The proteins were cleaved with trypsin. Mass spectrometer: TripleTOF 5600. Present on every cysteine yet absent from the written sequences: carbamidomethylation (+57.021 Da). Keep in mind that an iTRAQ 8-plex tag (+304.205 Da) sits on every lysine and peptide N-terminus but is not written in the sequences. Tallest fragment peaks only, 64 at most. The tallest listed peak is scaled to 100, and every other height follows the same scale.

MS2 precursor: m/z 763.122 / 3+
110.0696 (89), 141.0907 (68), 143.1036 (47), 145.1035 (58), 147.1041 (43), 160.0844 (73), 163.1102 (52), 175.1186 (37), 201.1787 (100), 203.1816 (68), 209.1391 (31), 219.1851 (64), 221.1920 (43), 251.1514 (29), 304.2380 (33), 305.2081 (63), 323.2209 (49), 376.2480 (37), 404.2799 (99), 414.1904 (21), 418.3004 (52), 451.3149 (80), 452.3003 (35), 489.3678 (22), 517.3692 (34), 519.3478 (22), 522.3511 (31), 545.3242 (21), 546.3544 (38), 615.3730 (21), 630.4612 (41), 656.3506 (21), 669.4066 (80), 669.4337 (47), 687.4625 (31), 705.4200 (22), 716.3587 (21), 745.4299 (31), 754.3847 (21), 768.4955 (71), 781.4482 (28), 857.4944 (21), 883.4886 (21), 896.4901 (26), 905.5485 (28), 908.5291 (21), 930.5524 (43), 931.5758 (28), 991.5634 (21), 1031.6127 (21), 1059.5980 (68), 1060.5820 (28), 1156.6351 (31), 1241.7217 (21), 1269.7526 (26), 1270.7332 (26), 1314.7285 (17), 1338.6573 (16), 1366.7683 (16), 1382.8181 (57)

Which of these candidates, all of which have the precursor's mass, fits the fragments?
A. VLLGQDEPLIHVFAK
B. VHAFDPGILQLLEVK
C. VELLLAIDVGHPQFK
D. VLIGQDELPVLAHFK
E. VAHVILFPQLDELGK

A fits best. Matched b and y ions stand at 14 for A, 2 for B, 2 for C, 8 for D and 2 for E.

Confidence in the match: very high, 99%
What each peak is: imm. H 110.07, b1+ 404.28, y1+ 451.31, a2+ 489.37, b2+ 517.37, y2+ 522.35, b3+ 630.46, y3+ 669.43, b4+ 687.46, y4+ 768.50, y5+ 905.55, b6+ 930.55, b7+ 1059.60, b8+ 1156.64, b9+ 1269.75, b10+ 1382.82